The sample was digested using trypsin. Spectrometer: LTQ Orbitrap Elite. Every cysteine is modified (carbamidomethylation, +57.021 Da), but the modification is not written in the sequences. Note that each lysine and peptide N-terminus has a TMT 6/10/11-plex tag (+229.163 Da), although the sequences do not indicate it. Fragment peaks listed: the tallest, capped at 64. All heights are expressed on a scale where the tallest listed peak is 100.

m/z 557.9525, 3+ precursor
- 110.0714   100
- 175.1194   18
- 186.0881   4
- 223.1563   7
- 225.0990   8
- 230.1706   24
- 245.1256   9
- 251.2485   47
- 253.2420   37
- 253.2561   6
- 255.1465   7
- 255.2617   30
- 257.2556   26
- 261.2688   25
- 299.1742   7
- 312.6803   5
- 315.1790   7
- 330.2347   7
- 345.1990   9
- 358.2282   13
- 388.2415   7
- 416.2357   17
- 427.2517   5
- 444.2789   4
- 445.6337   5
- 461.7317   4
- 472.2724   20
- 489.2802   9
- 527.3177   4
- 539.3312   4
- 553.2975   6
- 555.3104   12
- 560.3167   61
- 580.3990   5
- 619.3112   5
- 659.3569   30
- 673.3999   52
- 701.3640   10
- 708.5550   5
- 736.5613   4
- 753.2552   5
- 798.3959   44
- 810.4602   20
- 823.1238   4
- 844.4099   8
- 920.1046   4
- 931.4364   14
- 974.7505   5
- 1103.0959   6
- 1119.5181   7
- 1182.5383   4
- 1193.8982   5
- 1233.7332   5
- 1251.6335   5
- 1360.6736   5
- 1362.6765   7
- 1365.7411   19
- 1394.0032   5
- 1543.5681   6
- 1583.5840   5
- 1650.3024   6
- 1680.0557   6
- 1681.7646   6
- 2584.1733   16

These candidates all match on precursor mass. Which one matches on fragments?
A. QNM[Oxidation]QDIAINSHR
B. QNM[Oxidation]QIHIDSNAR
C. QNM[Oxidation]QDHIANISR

The answer is QNM[Oxidation]QDHIANISR, option C. Matched b and y ions by option: 6 for A, 4 for B and 8 for C.

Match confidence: secure, 99%
Peaks accounted for: 110.07 is immonium H, 175.12 is y1, 230.17 is intact tag, 245.13 is y2-NH3, 299.17 is IAN internal, 330.23 is a1, 358.23 is b1, 444.28 is a2, 472.27 is b2, 489.28 is y4, 555.31 is b3-CH4SO, 560.32 is y5, 619.31 is b3, 673.40 is y6, 798.40 is b5-CH4SO, 810.46 is y7